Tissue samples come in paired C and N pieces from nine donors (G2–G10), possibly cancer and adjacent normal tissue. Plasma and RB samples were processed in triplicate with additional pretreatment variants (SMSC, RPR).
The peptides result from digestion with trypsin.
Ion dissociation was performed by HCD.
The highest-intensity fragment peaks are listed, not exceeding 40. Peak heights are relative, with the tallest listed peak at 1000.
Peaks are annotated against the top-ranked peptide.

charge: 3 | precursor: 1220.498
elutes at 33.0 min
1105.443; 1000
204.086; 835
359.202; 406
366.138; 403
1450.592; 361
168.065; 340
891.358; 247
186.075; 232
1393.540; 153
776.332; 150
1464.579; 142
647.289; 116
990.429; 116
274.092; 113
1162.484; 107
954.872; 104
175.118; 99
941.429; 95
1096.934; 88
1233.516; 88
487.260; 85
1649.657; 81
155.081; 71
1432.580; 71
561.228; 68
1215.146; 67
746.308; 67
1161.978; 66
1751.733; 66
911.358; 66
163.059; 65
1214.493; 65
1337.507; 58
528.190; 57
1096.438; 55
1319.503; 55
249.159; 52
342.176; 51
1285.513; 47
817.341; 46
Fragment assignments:
y1+ 175.118
y3+ 359.202
y4+ 487.260
y5+ 647.289
y6+ 776.332
y7+ 891.358
y8+ 990.429
y9+ 1105.443
y10+ 1233.516
y11+ 1393.540
y12+ 1464.579
y14+ 1649.657
y16++ 911.358
y17++ 954.872
y21++ 1161.978
y23++ 1285.513
b12+ 1337.507
b13+ 1450.592
b16+ 1751.733
y3-NH3+ 342.176
y20-H2O++ 1096.438
y20-NH3++ 1096.934
b12-H2O+ 1319.503
b13-H2O+ 1432.580
a2+ 249.159
precursor-H2O+++ 1214.493
int. PG 155.081
int. PGFSGD 561.228
y21++ iso1 1162.484
Best candidate: IYTGGSSYTC[Carbamidomethyl]SC[Carbamidomethyl]LPGFSGDGQAC[Carbamidomethyl]QDVDEC[Carbamidomethyl]QPSR [confident]
Chemical formula: C148H223N43O58S4
Calculated monoisotopic mass: 3658.4705 Da
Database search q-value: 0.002
Residues the ladder does not order: I1-C10, S11-C12, P14-F16, G18-D19, G20-Q21, P31-S32